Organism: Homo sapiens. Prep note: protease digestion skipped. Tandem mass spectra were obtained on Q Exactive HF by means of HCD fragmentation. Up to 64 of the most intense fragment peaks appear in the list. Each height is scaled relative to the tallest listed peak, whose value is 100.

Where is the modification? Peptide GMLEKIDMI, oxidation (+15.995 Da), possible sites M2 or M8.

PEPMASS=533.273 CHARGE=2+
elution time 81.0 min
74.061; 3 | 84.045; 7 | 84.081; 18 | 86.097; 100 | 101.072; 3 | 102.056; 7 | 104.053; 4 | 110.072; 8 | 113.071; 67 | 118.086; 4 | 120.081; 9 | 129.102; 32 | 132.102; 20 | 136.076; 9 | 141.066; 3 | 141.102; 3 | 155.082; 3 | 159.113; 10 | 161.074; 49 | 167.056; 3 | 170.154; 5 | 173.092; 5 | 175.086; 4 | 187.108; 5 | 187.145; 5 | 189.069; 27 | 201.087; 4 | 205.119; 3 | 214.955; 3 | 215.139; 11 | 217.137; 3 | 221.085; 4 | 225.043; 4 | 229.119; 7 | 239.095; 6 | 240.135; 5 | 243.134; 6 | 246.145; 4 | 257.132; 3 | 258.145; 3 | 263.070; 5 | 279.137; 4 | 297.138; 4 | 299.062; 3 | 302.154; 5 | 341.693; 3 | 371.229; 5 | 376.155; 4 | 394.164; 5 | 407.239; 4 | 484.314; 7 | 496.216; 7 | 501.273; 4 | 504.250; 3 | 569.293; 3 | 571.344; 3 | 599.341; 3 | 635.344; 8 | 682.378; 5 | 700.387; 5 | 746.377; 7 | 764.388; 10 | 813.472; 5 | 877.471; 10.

Assigned site M8: GMLEKIDM(+15.99)I. ion(s): b2 at 189.069, y6 at 764.388 and y7 at 877.471 | fits: M8 | does not fit: M2.

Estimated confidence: confident
What each peak is: 84.045 = Imm-E-18 | 84.081 = Imm-K-17 | 86.097 = Imm-L/I | 102.056 = Imm-E | 104.053 = Imm-M | 132.102 = y1 | 161.074 = a2 | 189.069 = b2 | 215.139 = y2-64 | 229.119 = int. ID | 240.135 = int. EK-18 | 243.134 = int. LE | 258.145 = int. EK | 263.070 = int. DM(+15.99) | 279.137 = y2 | 302.154 = b3 | 371.229 = int. LEK | 376.155 = y3-18 | 394.164 = y3 | 484.314 = int. LEKI | 501.273 = p-64^2 | 504.250 = int. KIDM(+15.99) | 571.344 = y5-64 | 635.344 = y5 | 700.387 = y6-64 | 746.377 = y6-18 | 764.388 = y6 | 813.472 = y7-64 | 877.471 = y7